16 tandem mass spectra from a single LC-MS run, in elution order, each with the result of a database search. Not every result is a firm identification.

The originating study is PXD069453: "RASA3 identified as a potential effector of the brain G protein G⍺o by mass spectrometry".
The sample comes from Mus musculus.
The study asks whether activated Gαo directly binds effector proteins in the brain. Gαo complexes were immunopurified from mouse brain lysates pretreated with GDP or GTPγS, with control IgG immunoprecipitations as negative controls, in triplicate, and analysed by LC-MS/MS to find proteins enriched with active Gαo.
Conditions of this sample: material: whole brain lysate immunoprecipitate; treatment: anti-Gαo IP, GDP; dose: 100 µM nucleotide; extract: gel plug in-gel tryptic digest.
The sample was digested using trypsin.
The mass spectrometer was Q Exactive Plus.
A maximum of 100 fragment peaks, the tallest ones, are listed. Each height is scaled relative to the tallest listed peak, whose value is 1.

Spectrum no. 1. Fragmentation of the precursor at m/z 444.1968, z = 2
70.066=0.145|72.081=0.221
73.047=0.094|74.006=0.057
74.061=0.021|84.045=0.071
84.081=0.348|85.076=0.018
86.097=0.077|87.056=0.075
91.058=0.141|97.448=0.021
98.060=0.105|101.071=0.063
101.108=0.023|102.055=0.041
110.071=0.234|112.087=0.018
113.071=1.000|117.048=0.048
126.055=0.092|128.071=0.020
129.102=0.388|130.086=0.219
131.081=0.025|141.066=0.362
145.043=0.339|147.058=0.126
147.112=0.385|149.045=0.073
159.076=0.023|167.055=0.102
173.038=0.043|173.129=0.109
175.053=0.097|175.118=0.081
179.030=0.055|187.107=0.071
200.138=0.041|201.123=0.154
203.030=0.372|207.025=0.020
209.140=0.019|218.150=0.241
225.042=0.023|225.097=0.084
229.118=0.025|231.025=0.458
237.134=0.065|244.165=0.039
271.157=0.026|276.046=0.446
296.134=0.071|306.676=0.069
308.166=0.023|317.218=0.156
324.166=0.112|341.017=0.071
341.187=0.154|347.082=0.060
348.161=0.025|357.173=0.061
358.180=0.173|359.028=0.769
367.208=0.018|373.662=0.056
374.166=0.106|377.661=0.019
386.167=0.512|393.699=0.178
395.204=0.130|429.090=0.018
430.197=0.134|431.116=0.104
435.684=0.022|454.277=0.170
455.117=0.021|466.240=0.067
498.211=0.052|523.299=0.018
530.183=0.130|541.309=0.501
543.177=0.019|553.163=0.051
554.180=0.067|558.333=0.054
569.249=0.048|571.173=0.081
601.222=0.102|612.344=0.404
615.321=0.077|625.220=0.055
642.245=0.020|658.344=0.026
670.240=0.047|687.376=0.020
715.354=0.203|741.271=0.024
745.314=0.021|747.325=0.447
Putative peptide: unknown

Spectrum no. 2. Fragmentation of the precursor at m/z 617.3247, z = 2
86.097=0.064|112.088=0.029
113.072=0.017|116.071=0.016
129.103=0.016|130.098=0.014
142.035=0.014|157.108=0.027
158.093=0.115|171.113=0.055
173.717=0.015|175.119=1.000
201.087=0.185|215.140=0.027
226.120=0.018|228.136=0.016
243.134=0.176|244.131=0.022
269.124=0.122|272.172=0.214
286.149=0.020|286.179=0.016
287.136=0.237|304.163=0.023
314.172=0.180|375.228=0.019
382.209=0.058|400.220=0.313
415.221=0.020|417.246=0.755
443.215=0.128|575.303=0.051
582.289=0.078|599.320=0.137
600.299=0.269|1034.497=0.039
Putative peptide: none found

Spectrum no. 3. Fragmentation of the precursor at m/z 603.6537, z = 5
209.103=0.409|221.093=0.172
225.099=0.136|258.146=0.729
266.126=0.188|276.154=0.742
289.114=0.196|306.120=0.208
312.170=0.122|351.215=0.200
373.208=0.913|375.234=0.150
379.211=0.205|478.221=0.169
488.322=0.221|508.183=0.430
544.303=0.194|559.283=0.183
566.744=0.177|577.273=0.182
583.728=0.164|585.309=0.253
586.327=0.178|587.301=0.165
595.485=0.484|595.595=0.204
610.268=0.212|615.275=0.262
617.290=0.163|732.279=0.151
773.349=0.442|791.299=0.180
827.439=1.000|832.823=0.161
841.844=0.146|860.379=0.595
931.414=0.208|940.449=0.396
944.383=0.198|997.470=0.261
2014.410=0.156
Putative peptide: [-17.0265]-QGHSDSHYSSHSSSNTLSSNASSAHSDEK
Certainty: 90%
Modified residues: cyclisation to pyroglutamate on the N-terminus
Calculated monoisotopic mass: 3013.2306 Da
Backbone bonds with an ion: 12 of 28
Protein's organism: Mus musculus
Order not shown by the fragments: Q1-H3, S4-D5, S6-H7, Y8-N15, T16-L17, S19-N20, S23-A24, S26-D27, E28-K29
Ions assigned:
ion	m/z
y(2)-H2O+	258.146
y(2)+	276.154
internal SSN	289.114
b(3)+	306.120
y(4)+	478.221
b(5)+	508.183
y(11)++	566.744
y(12)++	610.268
y(5)+	615.275
b(7)+	732.279
y(7)+	773.349
b(15)++	791.299
b(16)-H2O++	832.823
y(8)+	860.379
y(9)+	931.414

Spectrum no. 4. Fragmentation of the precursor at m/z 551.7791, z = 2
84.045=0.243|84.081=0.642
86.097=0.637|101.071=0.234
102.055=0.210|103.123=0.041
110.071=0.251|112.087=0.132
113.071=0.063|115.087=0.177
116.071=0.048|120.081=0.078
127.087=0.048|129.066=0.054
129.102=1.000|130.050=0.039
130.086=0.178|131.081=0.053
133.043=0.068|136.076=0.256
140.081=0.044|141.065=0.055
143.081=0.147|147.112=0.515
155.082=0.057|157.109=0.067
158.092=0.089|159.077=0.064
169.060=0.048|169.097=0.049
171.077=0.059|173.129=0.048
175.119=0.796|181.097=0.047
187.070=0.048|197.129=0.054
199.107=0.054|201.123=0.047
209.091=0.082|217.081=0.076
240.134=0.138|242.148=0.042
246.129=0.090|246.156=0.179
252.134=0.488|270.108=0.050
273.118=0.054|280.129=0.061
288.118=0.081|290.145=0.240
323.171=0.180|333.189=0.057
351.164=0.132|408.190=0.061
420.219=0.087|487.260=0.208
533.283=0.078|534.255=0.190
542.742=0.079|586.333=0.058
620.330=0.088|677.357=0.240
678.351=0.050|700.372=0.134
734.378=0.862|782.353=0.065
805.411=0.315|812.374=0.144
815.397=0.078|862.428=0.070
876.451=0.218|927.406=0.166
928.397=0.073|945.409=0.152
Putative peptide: EPAAGGSLSGTR
Certainty: 99%
Modified residues: none
Calculated monoisotopic mass: 1101.5415 Da
Backbone bonds with an ion: 9 of 11
Protein's organism: Mus musculus
Order not shown by the fragments: S7-L8, G10-T11
Ions assigned:
ion	m/z
Imm-E-H2O	84.045
Imm-L/I	86.097
a(1)+	102.055
Imm-R-NH3	112.087
y(1)-H2O+	157.109
y(1)-NH3+	158.092
y(1)+	175.119
a(2)+	199.107
b(2)-H2O+	209.091
internal PAA	240.134
internal AGGS	273.118
b(3)-H2O+	280.129
y(3)+	333.189
b(4)-H2O+	351.164
b(5)-H2O+	408.190
y(4)+	420.219
y(11)++	487.260
y(6)+	620.330
y(7)+	677.357
y(8)+	734.378
y(9)+	805.411
y(10)+	876.451

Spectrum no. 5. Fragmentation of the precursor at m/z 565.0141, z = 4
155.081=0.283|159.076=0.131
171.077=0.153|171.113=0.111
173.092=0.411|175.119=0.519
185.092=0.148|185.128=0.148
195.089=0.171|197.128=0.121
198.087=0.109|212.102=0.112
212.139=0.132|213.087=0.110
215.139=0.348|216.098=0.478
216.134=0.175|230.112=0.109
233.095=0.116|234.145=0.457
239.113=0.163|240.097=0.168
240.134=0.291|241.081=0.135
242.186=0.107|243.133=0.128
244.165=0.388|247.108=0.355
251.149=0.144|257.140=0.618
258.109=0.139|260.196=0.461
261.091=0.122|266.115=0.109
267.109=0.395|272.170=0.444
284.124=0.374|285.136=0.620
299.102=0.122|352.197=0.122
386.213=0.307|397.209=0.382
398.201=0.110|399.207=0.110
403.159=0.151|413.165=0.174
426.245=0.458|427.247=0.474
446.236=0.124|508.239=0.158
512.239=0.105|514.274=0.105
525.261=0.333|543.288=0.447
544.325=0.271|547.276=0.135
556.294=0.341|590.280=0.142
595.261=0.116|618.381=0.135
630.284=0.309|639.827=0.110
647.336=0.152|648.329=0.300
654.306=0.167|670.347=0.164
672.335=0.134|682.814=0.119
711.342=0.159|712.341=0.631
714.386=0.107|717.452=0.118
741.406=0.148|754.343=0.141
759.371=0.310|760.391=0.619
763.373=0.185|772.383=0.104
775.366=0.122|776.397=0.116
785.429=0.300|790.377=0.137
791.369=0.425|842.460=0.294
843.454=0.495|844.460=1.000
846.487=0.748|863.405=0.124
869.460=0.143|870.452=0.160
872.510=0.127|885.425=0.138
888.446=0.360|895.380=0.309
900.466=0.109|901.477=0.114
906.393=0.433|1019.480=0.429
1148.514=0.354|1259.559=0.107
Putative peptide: FKQTTGSGSSQELDHEQYSK
Certainty: 90%
Modified residues: none
Calculated monoisotopic mass: 2256.0295 Da
Backbone bonds with an ion: 9 of 19
Protein's organism: Mus musculus
Order not shown by the fragments: F1-S7, G8-Q11, S19-K20
Ions assigned:
ion	m/z
y(2)-H2O+	216.134
y(2)+	234.145
b(3)-H2O+	386.213
y(3)+	397.209
y(4)-NH3+	508.239
y(4)+	525.261
y(10)-NH3++	630.284
y(5)+	654.306
y(13)++	754.343
b(8)-NH3+	790.377
y(6)+	791.369
y(7)+	906.393
y(8)+	1019.480
y(9)+	1148.514
y(10)-NH3+	1259.559

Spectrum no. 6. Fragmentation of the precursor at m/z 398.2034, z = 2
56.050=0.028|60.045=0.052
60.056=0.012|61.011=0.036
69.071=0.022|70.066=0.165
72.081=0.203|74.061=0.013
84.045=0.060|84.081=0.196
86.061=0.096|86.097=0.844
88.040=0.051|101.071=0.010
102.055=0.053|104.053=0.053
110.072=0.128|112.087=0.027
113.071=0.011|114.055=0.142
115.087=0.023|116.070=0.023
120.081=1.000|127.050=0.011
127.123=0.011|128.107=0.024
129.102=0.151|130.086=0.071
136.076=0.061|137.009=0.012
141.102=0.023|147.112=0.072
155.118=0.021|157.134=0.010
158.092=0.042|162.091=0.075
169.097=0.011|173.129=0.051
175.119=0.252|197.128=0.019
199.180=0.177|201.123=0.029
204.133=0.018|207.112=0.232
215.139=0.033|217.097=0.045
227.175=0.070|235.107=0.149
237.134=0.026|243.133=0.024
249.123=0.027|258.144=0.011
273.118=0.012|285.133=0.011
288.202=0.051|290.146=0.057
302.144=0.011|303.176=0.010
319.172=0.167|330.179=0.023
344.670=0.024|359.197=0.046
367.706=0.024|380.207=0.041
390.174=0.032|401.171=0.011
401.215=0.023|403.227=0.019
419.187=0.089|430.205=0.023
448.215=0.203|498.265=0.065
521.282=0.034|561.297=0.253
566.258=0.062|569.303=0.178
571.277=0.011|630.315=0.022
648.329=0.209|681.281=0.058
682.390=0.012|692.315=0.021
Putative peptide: FSLEGSR
Certainty: 99%
Modified residues: none
Calculated monoisotopic mass: 794.3923 Da
Backbone bonds with an ion: 5 of 6
Protein's organism: Mus musculus
Order not shown by the fragments: G5-S6
Ions assigned:
ion	m/z
Imm-S	60.045
Imm-E-H2O	84.045
Imm-L/I	86.097
Imm-E	102.055
Imm-R-NH3	112.087
Imm-F	120.081
y(1)-NH3+	158.092
internal SL-CO	173.129
y(1)+	175.119
internal SL	201.123
a(2)+	207.112
internal LE-CO	215.139
b(2)-H2O+	217.097
b(2)+	235.107
internal LE	243.133
y(3)-NH3+	302.144
y(3)+	319.172
b(3)-H2O+	330.179
y(4)-H2O+	430.205
y(4)+	448.215
y(5)+	561.297
y(6)-H2O+	630.315
y(6)+	648.329

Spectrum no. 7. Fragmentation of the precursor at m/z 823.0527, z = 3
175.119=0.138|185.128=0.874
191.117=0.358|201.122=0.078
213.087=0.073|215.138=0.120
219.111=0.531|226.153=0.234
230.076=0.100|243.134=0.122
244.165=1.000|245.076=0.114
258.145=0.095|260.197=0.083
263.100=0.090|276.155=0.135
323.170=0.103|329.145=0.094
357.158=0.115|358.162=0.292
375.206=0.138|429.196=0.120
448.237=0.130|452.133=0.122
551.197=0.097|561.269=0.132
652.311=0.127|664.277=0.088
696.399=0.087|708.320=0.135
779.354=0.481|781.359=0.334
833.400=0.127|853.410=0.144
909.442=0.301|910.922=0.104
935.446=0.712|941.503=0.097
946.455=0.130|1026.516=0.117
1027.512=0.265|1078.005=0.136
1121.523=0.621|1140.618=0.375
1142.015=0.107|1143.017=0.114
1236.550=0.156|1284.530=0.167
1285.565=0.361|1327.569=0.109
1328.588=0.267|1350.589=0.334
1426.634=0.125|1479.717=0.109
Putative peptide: ALEDFADNIKNDPDKEYNMPK
Certainty: 99%
Modified residues: none
Calculated monoisotopic mass: 2466.1373 Da
Backbone bonds with an ion: 13 of 20
Order not shown by the fragments: A1-L2, E3-D4, N8-K10, P13-D14, Y17-N18, P20-K21
Ions assigned:
ion	m/z
b(2)+	185.128
internal FA-CO	191.117
internal DP	213.087
internal LE-CO	215.138
internal FA	219.111
y(2)-H2O+	226.153
internal DN	230.076
internal LE	243.134
y(2)+	244.165
internal ED	245.076
internal KE	258.145
internal DF	263.100
internal LED	358.162
y(3)+	375.206
b(4)+	429.196
y(9)++	561.269
y(5)+	652.311
y(6)+	781.359
y(14)++	853.410
y(7)+	909.442
y(15)++	910.922
y(16)++	946.455
y(9)+	1121.523
y(19)++	1142.015
y(10)+	1236.550
b(12)-H2O+	1328.588
y(11)+	1350.589
b(13)-NH3+	1426.634

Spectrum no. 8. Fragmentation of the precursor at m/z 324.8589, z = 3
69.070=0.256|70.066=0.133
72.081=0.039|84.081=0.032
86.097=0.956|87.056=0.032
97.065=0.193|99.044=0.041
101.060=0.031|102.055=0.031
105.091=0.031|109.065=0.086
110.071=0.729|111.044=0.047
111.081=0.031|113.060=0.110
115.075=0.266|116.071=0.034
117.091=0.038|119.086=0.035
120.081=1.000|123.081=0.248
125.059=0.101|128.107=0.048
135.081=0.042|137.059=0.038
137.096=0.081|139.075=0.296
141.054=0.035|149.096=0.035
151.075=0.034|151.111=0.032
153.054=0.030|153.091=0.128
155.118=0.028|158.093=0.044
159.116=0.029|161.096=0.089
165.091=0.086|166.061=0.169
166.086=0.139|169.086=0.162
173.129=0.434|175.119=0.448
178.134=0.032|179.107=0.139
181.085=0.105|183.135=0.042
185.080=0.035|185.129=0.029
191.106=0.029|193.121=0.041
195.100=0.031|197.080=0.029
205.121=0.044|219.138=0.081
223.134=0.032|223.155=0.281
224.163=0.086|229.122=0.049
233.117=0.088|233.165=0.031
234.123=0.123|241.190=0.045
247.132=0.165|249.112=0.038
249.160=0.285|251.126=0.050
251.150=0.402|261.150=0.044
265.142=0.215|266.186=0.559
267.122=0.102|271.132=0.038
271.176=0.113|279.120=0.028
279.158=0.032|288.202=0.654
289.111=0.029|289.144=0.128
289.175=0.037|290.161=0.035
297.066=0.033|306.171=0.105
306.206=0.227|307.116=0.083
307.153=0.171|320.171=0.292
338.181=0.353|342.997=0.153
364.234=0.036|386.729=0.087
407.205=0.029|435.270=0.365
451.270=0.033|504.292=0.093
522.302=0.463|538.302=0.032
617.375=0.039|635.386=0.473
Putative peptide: SIHLSFLR
Certainty: 99%
Modified residues: none
Calculated monoisotopic mass: 971.5553 Da
Backbone bonds with an ion: 6 of 7
Protein's organism: Mus musculus
Order not shown by the fragments: S1-I2
Ions assigned:
ion	m/z
Imm-L/I	86.097
Imm-H	110.071
Imm-F	120.081
y(1)-NH3+	158.093
a(2)+	173.129
y(1)+	175.119
internal IH-CO	223.155
internal IH	251.150
y(2)-NH3+	271.176
y(2)+	288.202
b(3)-H2O+	320.171
b(3)+	338.181
internal IHL	364.234
y(6)++	386.729
y(3)+	435.270
b(4)+	451.270
y(4)-H2O+	504.292
y(4)+	522.302
b(5)+	538.302
y(5)-H2O+	617.375
y(5)+	635.386

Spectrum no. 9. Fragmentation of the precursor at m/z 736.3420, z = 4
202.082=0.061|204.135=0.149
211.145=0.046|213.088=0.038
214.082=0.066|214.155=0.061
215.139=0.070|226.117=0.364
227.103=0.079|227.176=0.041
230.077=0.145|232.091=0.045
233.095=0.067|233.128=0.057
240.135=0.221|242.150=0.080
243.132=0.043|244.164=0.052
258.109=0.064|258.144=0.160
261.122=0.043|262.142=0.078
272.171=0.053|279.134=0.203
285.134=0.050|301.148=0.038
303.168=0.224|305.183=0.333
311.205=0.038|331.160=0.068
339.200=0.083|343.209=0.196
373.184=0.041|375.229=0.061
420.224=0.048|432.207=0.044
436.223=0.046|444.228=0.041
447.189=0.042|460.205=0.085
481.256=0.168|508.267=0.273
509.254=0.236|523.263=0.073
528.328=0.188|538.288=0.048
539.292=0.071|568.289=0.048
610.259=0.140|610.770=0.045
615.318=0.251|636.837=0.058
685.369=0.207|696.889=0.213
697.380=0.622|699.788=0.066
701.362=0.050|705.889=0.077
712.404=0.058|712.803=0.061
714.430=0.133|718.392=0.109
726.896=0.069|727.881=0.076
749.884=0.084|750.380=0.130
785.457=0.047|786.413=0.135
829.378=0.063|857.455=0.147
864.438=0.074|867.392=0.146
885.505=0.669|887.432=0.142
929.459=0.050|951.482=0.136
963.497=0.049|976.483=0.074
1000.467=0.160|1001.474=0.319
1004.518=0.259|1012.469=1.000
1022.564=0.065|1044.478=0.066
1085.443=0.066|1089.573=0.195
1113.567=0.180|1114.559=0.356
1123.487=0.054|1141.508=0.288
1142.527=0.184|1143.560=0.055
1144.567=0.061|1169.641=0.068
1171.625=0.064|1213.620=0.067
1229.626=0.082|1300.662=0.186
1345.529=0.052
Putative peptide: NDMFYNHYPYVPETEQEASVGKPAR
Certainty: 90%
Modified residues: none
Calculated monoisotopic mass: 2941.3341 Da
Backbone bonds with an ion: 11 of 24
Protein's organism: Mus musculus
Order not shown by the fragments: N1-D2, M3-Y8, P9-Y10, E15-E17, S19-V20, G21-K22, P23-R25
Ions assigned:
ion	m/z
a(2)+	202.082
b(2)+	230.077
y(3)+	343.209
y(5)+	528.328
y(12)++	636.837
y(13)++	701.362
y(7)+	714.430
y(14)++	749.884
y(14)++ isotope	750.380
y(8)+	785.457
b(22)+++	867.392
y(17)++	929.459
y(11)+	1171.625
b(10)+	1345.529

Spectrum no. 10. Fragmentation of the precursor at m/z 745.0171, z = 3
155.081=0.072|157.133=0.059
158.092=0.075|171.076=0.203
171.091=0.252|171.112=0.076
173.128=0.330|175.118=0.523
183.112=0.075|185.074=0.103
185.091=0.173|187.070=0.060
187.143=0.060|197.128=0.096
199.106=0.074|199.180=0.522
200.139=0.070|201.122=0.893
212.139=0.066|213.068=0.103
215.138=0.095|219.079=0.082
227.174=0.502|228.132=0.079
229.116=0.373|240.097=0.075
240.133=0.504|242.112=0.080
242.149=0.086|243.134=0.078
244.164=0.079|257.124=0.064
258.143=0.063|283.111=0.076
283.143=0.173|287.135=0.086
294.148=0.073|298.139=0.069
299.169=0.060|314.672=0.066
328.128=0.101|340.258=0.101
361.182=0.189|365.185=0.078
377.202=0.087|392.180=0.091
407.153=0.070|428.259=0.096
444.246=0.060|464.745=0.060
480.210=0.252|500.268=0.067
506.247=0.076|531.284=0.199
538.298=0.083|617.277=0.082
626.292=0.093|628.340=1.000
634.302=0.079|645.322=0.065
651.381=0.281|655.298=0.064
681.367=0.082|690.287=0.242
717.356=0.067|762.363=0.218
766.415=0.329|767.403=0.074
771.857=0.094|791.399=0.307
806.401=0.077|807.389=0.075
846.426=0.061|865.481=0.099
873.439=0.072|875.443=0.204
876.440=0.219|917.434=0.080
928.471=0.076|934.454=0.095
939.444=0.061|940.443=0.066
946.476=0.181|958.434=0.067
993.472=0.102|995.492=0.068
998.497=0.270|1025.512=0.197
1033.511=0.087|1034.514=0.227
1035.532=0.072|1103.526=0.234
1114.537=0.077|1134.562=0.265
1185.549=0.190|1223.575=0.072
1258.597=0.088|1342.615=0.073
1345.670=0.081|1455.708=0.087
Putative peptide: SIGSSGTTPPYC[+57.0215]C[+57.0215]VDLYSLR
Certainty: 99%
Modified residues: carbamidomethylation on C12 and carbamidomethylation on C13
Calculated monoisotopic mass: 2232.0191 Da
Backbone bonds with an ion: 10 of 19
Protein's organism: Mus musculus
Order not shown by the fragments: S1-I2, S4-T8, P9-Y11, Y17-L19
Ions assigned:
ion	m/z
y(1)-NH3+	158.092
a(2)+	173.128
y(1)+	175.118
b(2)-H2O+	183.112
b(2)+	201.122
b(3)-H2O+	240.133
b(3)+	258.143
internal DLY	392.180
y(4)+	538.298
y(5)+	651.381
y(6)+	766.415
y(12)++	771.857
y(7)+	865.481
y(8)+	1025.512
y(9)+	1185.549

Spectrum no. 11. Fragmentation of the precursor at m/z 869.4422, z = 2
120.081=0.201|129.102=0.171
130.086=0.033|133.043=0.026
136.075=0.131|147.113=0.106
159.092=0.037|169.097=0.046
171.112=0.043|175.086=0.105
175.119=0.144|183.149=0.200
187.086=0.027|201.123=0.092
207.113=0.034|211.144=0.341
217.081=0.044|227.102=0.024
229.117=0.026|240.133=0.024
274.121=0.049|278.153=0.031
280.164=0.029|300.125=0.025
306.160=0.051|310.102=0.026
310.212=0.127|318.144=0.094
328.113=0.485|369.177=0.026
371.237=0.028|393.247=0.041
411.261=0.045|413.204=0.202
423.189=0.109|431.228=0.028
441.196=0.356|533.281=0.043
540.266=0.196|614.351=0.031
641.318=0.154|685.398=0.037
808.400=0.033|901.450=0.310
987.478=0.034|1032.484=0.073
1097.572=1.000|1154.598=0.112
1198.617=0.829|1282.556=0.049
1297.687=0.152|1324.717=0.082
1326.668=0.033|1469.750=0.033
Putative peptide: DDPLVTPVPAAENPFR
Certainty: 90%
Modified residues: none
Calculated monoisotopic mass: 1736.8733 Da
Backbone bonds with an ion: 7 of 15
Protein's organism: Mus musculus
Order not shown by the fragments: D1-P3, P7-V8, P9-E12, N13-F15
Ions assigned:
ion	m/z
Imm-F	120.081
internal PA	169.097
y(1)+	175.119
internal PL-CO	183.149
internal VT	201.123
internal PL	211.144
internal PAA	240.133
b(3)-H2O+	310.102
internal PLV	310.212
b(3)+	328.113
internal PAAE	369.177
internal PLVT	411.261
a(4)+	413.204
b(4)-H2O+	423.189
b(4)+	441.196
y(4)+	533.281
b(5)+	540.266
b(6)+	641.318
y(8)+	901.450
y(10)+	1097.572
y(11)+	1198.617
y(12)+	1297.687

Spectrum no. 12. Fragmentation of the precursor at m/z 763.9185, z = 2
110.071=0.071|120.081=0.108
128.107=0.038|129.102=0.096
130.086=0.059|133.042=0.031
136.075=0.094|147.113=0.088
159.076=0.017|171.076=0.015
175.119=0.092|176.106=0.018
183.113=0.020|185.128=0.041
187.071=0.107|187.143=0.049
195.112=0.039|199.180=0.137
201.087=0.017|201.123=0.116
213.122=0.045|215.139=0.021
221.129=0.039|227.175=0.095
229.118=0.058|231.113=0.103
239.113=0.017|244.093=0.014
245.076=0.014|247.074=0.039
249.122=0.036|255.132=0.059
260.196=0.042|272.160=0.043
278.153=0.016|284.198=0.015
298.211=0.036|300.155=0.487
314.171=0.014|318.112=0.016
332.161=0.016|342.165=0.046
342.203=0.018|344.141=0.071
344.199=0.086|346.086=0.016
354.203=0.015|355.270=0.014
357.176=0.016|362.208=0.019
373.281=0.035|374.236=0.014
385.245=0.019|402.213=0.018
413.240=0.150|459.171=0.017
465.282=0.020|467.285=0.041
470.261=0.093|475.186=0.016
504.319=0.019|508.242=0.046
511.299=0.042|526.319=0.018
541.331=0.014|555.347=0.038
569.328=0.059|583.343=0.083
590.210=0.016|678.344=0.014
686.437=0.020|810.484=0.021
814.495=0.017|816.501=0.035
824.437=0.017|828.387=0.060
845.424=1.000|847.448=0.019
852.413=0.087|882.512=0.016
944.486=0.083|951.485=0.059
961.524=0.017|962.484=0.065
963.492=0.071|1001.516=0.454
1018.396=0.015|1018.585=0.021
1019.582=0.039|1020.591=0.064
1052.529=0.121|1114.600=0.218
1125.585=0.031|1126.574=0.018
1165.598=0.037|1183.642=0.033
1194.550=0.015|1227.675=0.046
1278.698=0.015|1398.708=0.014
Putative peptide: DALLLGVPAGSNPFR
Certainty: 99%
Modified residues: none
Calculated monoisotopic mass: 1525.8253 Da
Backbone bonds with an ion: 7 of 14
Protein's organism: Mus musculus
Order not shown by the fragments: D1-A2, P8-F14
Ions assigned:
ion	m/z
Imm-F	120.081
a(2)+	159.076
y(1)+	175.119
internal AL	185.128
b(2)+	187.071
internal LL-CO	199.180
internal LL	227.175
a(3)+	272.160
internal LLG	284.198
internal ALL	298.211
b(3)+	300.155
a(4)+	385.245
y(3)-NH3+	402.213
b(4)+	413.240
b(5)+	526.319
a(6)+	555.347
b(6)+	583.343
y(8)+	845.424
y(9)+	944.486
y(10)+	1001.516
y(11)+	1114.600
y(12)+	1227.675

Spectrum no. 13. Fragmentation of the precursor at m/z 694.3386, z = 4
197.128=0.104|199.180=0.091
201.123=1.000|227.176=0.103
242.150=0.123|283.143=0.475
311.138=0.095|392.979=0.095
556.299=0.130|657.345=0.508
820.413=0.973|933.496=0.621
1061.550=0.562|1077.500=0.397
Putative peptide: SLLDPSPHM[+15.9949]YEDAQLQIYTLMHR
Certainty: 90%
Modified residues: oxidation on M9
Calculated monoisotopic mass: 2773.3204 Da
Backbone bonds with an ion: 6 of 22
Protein's organism: Mus musculus
Order not shown by the fragments: S1-L2, L3-L15, L20-R23
Ions assigned:
ion	m/z
internal LL-CO	199.180
b(2)+	201.123
internal LL	227.176
internal QL	242.150
y(4)+	556.299
y(5)+	657.345
y(6)+	820.413
y(7)+	933.496
y(8)+	1061.550

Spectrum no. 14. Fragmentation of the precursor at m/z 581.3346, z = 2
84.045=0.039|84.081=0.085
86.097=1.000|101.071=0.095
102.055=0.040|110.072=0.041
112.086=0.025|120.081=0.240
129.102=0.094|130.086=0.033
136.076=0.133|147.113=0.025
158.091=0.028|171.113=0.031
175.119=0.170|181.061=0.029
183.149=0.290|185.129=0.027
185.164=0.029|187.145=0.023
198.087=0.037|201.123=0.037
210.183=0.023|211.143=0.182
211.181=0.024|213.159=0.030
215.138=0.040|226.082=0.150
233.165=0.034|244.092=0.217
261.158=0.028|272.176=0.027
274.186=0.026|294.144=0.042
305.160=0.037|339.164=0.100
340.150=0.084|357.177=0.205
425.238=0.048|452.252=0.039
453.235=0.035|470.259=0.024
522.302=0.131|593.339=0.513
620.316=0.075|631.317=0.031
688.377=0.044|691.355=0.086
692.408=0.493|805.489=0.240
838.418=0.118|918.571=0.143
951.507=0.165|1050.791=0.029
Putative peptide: QDLLVASLFR
Certainty: 99%
Modified residues: none
Calculated monoisotopic mass: 1160.6554 Da
Backbone bonds with an ion: 6 of 9
Protein's organism: Mus musculus
Order not shown by the fragments: Q1-D2, S7-F9
Ions assigned:
ion	m/z
Imm-Q-NH3	84.045
Imm-L/I	86.097
a(1)+	101.071
Imm-R-NH3	112.086
Imm-F	120.081
y(1)-NH3+	158.091
internal VA	171.113
y(1)+	175.119
internal LV-CO	185.164
internal SL	201.123
internal LV	213.159
b(2)-H2O+	226.082
internal LF-CO	233.165
b(2)+	244.092
internal LF	261.158
y(2)-NH3+	305.160
b(3)-H2O+	339.164
b(3)-NH3+	340.150
b(3)+	357.177
b(4)-H2O+	452.252
b(4)-NH3+	453.235
b(4)+	470.259
y(4)+	522.302
y(5)+	593.339
y(6)+	692.408
y(7)+	805.489
y(8)+	918.571

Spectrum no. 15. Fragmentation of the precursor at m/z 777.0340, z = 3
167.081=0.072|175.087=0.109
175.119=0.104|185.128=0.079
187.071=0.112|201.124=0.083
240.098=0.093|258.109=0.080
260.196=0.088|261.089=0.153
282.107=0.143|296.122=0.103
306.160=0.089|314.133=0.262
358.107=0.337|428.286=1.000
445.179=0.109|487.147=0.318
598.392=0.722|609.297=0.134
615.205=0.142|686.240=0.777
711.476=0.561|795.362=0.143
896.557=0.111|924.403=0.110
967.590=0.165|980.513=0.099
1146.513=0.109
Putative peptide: [-17.0265]-QDMEQAMTPSEMANALGLPALK
Certainty: 90%
Modified residues: cyclisation to pyroglutamate on the N-terminus
Calculated monoisotopic mass: 2328.0800 Da
Backbone bonds with an ion: 10 of 21
Protein's organism: Mus musculus
Order not shown by the fragments: Q1-M3, M7-M12, N14-A15, G17-L18, P19-A20, L21-K22
Ions assigned:
ion	m/z
internal AL	185.128
internal EQ-H2O	240.098
internal EQ	258.109
y(2)+	260.196
internal ME	261.089
internal PSE-H2O	296.122
internal PSE	314.133
b(3)+	358.107
y(4)+	428.286
b(4)+	487.147
y(6)+	598.392
b(5)+	615.205
b(6)+	686.240
y(7)+	711.476
y(9)+	896.557
y(10)+	967.590

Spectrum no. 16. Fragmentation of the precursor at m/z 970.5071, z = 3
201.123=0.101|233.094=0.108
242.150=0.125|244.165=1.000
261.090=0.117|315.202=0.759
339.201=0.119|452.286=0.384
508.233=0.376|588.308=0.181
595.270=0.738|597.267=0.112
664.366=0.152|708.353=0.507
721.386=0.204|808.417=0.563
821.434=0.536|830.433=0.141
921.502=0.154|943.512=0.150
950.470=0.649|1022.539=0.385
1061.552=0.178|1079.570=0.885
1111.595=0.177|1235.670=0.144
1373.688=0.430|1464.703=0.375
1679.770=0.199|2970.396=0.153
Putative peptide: LGAPISSGLSDLFDLTSGVGTLSGSYVAPK
Certainty: 90%
Modified residues: none
Calculated monoisotopic mass: 2908.5070 Da
Backbone bonds with an ion: 14 of 29
Protein's organism: Mus musculus
Order not shown by the fragments: L1-A3, S6-L12, F13-D14, L15-S17, G18-V19, S25-V27, P29-K30
Ions assigned:
ion	m/z
internal IS	201.123
b(3)+	242.150
y(2)+	244.165
y(3)+	315.202
b(4)+	339.201
b(5)+	452.286
y(6)+	664.366
y(7)+	721.386
y(8)+	808.417
y(9)+	921.502
y(10)+	1022.539
y(11)-H2O+	1061.552
y(11)+	1079.570
b(12)+	1111.595
y(13)+	1235.670
b(14)+	1373.688